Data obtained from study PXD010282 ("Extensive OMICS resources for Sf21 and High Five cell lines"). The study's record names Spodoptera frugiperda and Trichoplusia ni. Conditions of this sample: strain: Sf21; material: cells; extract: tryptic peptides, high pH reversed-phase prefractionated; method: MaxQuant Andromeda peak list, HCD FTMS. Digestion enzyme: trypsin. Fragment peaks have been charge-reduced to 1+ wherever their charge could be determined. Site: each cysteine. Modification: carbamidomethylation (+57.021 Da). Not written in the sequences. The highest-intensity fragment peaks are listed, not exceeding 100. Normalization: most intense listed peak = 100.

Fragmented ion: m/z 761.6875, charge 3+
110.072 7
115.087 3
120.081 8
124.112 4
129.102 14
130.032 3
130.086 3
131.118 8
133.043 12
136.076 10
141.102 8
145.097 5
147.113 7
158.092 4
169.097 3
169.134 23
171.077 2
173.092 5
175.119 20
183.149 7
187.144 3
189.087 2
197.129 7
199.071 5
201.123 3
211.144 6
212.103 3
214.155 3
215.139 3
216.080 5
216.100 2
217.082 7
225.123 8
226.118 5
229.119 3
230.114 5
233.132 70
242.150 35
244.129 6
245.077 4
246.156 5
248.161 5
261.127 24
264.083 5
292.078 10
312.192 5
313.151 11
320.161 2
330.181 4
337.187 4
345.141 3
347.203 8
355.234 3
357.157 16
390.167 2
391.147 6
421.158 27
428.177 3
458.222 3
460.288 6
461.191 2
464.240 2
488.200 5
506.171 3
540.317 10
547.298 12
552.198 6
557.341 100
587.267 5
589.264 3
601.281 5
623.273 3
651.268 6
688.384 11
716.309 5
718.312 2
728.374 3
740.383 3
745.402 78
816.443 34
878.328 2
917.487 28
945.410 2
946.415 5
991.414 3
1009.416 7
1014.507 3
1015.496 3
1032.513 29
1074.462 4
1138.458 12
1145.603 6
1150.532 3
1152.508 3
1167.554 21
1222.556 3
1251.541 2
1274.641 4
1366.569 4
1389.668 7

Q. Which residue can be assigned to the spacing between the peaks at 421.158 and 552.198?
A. Spacing 131.040 -> methionine (M), residue mass 131.040.

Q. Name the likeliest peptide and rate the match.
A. M(+15.99)LCMVDKDELDTAGMPLTAR
How sure: 99%

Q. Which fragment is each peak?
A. 175.12 -> y1 | 246.16 -> y2 | 347.20 -> y3 | 460.29 -> y4 | 557.34 -> y5 | 688.38 -> y6 | 745.40 -> y7 | 816.44 -> y8 | 917.49 -> y9 | 1032.51 -> y10 | 1145.60 -> y11 | 1274.64 -> y12 | 1389.67 -> y13 | 261.13 -> b2 | 421.16 -> b3 | 552.20 -> b4 | 651.27 -> b5 | 1009.42 -> b8 | 1138.46 -> b9 | 1251.54 -> b10 | 1366.57 -> b11 | 158.09 -> y1-17 | 330.18 -> y3-17 | 540.32 -> y5-17 | 728.37 -> y7-17 | 1014.51 -> y10-18 | 1015.50 -> y10-17 | 197.13 -> b2-64 | 357.16 -> b3-64 | 488.20 -> b4-64 | 587.27 -> b5-64 | 991.41 -> b8-18 | 1074.46 -> b9-64 | 233.13 -> a2 | 623.27 -> a5 | 145.10 -> internal TA-28 | 173.09 -> internal TA | 183.15 -> internal PL-28 | 187.14 -> internal LT-28 | 189.09 -> internal DT-28 | 199.07 -> internal DT-18 | 201.12 -> internal LD-28 | 211.14 -> internal PL | 212.10 -> internal TAG-18 | 215.14 -> internal LT | 217.08 -> internal DT | 229.12 -> internal LD | 230.11 -> internal TAG | 244.13 -> internal DK | 245.08 -> internal DE | 264.08 -> internal CM-28 | 292.08 -> internal CM | 312.19 -> internal PLT | 345.14 -> internal DTAG | 391.15 -> internal CMV | 458.22 -> internal VDKD | 506.17 -> internal CMVD | 133.04 -> immonium C(cam)

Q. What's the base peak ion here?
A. m/z 557.341 is identified as y5, representing the last 5 residues (PLTAR), charge 1+.